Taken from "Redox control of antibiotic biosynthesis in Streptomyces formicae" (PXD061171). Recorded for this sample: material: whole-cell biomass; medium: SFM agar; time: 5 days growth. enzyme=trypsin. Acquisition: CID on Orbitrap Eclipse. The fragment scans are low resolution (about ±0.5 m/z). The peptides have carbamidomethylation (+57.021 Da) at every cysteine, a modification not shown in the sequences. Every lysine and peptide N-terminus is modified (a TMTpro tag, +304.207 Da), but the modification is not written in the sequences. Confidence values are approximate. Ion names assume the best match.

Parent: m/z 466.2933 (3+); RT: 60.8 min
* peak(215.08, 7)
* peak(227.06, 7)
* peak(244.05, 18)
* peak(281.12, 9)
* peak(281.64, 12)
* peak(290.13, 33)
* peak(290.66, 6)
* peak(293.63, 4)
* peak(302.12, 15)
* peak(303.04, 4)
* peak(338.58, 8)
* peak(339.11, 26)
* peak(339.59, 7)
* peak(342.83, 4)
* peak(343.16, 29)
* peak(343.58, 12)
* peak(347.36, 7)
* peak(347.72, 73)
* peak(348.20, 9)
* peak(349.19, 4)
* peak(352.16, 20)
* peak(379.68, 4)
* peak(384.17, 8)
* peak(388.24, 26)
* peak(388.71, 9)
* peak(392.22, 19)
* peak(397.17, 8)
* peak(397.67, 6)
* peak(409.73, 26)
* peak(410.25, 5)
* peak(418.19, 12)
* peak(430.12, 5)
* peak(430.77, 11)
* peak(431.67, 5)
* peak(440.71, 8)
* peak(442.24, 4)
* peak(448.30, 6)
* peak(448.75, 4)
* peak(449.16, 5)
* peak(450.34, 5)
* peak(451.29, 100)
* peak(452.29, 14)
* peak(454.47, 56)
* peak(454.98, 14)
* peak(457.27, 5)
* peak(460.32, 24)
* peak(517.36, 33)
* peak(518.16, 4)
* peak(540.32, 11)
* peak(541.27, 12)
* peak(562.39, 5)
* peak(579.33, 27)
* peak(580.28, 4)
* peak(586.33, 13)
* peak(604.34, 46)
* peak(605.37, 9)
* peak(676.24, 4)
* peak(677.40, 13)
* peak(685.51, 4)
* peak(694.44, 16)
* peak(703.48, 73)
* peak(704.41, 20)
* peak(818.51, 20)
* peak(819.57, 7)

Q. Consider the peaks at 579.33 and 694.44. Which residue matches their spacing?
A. The gap is 115.11, which matches aspartate (D), residue mass 115.03.

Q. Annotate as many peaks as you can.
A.
  451.29 y1
  703.48 b4
  347.72 y3(2+)
  604.34 b3
  517.36 b2
  290.13 y2(2+)
  579.33 y2
  388.24 y4-H2O(2+)
  409.73 b5(2+)
  460.32 p-H2O(3+)
  704.41 b4 iso1
  352.16 b4(2+)
  818.51 b5
  694.44 y3
  452.29 y1 iso1
  586.33 b3-H2O
  677.40 y3-NH3
  418.19 b1
  605.37 b3 iso1
  440.71 y5(2+)
  397.17 y4(2+)
  819.57 b5 iso1
  580.28 y2 iso1

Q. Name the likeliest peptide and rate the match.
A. IVSVDQK [very strong, 99%]

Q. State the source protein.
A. Glycerol kinase (glpK, A0A291Q433), residues 32 to 38.

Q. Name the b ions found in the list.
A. b1, b2, b3, b4 and b5.

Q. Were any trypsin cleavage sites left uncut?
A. None were missed.

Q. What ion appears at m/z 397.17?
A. m/z 397.17, ion y4(2+), the last 4 residues (VDQK), charge 2+.